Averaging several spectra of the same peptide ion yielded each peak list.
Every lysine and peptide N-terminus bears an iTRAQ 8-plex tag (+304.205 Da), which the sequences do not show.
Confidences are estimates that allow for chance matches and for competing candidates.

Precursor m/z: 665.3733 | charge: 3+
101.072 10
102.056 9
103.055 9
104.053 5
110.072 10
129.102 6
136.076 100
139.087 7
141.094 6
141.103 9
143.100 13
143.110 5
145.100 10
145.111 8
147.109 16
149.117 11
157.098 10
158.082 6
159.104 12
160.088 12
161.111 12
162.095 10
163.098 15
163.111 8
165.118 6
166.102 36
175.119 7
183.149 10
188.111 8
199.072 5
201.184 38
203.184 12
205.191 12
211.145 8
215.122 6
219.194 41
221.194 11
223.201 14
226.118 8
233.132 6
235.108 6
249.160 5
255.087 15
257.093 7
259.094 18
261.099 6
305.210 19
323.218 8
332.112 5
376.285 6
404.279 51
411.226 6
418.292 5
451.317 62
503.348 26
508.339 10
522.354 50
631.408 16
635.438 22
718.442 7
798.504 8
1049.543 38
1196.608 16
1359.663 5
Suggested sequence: VVQSSEDFYLAK
Conf.: 0.99
PTMs: only the fixed ones; Chemical formula: C77[13C]14H144N20[15N]2O27; Source protein: Beta-barrel assembly-enhancing protease (bepA, P66948); Protein positions: 267-278; Organism: Escherichia coli; Residues the ladder does not order: S5-D7
Assigned peaks: y1 451.317, y2 522.354, y3 635.438, y4 798.504, b1 404.279, b2 503.348, b3 631.408, b4 718.442, b7 1049.543, b8 1196.608, b9 1359.663, a1 376.285, int(SED) 332.112, imm Q 101.072, imm E 102.056, imm Y 136.076, tag ion 305.210

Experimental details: Sample organism: Escherichia coli. Dissociation method: HCD.